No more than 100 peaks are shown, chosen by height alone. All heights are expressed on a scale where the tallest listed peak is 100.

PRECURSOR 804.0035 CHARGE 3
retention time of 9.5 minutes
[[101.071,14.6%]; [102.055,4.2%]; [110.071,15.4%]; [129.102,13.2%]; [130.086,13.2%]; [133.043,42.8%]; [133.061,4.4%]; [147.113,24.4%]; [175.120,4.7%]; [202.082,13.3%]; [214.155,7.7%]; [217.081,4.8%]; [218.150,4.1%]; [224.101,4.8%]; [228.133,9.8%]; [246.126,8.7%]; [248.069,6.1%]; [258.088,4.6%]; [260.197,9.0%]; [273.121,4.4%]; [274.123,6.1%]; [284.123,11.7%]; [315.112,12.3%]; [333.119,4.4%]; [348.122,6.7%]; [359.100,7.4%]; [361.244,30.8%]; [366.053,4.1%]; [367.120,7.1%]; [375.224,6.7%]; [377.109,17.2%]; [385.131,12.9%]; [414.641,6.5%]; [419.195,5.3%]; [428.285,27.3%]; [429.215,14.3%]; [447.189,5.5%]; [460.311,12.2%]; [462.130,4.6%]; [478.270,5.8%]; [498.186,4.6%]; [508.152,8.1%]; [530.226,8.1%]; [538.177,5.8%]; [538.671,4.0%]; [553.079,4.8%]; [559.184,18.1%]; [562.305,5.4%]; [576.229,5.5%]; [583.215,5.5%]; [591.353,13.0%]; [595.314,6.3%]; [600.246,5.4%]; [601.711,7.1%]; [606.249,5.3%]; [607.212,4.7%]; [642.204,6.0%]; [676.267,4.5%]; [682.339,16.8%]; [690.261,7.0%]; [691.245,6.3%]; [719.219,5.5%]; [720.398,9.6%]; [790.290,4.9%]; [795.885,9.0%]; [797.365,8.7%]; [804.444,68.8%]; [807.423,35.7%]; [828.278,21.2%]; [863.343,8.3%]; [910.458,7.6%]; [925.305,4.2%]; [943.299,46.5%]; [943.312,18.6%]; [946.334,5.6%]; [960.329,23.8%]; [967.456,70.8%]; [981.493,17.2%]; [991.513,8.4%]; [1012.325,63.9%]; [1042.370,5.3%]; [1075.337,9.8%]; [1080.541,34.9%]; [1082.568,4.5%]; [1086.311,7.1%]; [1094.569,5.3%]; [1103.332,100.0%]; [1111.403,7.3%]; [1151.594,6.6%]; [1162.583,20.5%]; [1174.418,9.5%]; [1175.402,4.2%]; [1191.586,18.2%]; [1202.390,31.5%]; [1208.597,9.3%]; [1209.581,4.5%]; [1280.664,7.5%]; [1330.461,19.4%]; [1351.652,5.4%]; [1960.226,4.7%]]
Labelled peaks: 147.113 is y1; 260.197 is y2; 361.244 is y3; 460.311 is y4; 591.353 is y5; 720.398 is y6; 807.423 is y7; 967.456 is y8; 1080.541 is y9; 1208.597 is y10; 248.069 is b2; 385.131 is b3; 642.204 is b5; 828.278 is b7; 414.641 is b7++; 943.299 is b8; 1103.332 is b9; 1202.390 is b10; 601.711 is b10++; 1330.461 is b11; 129.102 is y1-H2O; 130.086 is y1-NH3; 1191.586 is y10-NH3; 367.120 is b3-H2O; 133.043 is a1; 1075.337 is a9; 217.081 is internal-SE; 228.133 is internal-VQ; 246.126 is internal-LC(+57.02)-CO; 258.088 is internal-PC(+57.02); 274.123 is internal-LC(+57.02); 315.112 is internal-PC(+57.02)G; 348.122 is internal-SEM; 359.100 is internal-C(+57.02)SE-H2O; 377.109 is internal-C(+57.02)SE; 447.189 is internal-SEMV; 462.130 is internal-C(+57.02)GED; 508.152 is internal-C(+57.02)SEM; 559.184 is internal-PC(+57.02)GED; 101.071 is imm. Q; 102.055 is imm. E; 110.071 is imm. H
Shortlist: {"C(+57.02)SHPC(+57.02)GEDC(+57.02)VQLC(+57.02)SEMVTIK": "confident"}
Monoisotopic mass: 2408.9891 Da | Precursor error: -0.2 ppm | Matched intensity: 57% | Bond coverage: 16 of 19 | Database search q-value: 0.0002 | Measured neutral mass: 2408.989 Da

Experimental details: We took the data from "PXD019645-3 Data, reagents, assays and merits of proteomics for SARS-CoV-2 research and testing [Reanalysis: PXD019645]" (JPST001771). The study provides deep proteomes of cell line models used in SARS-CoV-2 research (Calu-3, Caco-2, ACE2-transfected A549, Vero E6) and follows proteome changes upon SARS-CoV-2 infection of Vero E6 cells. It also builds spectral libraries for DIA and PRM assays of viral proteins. The sample: material: cells. The peptides come from proteins digested with trypsin. Instrument = Orbitrap Fusion Lumos.